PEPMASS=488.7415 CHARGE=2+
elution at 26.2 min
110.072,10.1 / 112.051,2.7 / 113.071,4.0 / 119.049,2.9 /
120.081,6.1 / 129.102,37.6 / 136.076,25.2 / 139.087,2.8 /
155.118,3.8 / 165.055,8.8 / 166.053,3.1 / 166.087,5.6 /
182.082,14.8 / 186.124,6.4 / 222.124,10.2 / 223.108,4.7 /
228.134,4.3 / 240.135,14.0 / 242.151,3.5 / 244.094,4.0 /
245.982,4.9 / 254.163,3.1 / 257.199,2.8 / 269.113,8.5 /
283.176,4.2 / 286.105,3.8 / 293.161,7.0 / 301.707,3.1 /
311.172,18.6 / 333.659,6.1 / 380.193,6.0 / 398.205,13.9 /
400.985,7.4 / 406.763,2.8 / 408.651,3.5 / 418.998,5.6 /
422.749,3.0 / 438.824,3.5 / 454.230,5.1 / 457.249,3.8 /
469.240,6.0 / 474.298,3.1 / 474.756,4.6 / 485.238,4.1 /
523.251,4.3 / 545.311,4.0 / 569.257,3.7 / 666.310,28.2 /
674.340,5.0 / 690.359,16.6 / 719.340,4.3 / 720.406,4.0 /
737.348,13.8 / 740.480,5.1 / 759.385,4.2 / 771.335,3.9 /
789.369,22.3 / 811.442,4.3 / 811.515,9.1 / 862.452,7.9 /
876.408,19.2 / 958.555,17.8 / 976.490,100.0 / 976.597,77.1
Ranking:
- [Gln->pyro-Glu]-QKAPDGKSY, high, 99%
Modifications: cyclisation to pyroglutamate on the N-terminus | Calculated mass: 975.4662 Da | Precursor mass error: +2.3 ppm | Bonds covered: 6 of 8 | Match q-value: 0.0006 | From protein: NmrA-like family domain-containing protein 1 (NMRAL1, Q9HBL8) | Species: Homo sapiens
Labelled peaks:
y6: 666.310
imm(Y): 136.076
b3: 311.172
b7-H2O: 690.359
y1: 182.082
b2: 240.135
b8^2+: 398.205
y7: 737.348
b2-H2O: 222.124
y2: 269.113
b3-H2O: 293.161
y6^2+: 333.659
y4: 454.230
b2-NH3: 223.108
y7-H2O: 719.340
b5: 523.251
a3: 283.176
internal PDGKS: 485.238
y5: 569.257

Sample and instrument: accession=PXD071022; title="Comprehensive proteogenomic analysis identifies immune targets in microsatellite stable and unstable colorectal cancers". Organism of origin: Homo sapiens. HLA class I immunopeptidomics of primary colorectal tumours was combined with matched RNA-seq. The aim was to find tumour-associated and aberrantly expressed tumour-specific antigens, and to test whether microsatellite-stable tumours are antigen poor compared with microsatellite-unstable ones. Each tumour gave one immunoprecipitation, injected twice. Sample conditions: material: primary tumor tissue (colon); clinical group: colorectal adenocarcinoma; extract: HLA class I peptides (W6/32 immunoprecipitation). Data were acquired on peptides that had not been treated with a protease. The peptides were measured on Orbitrap Ascend.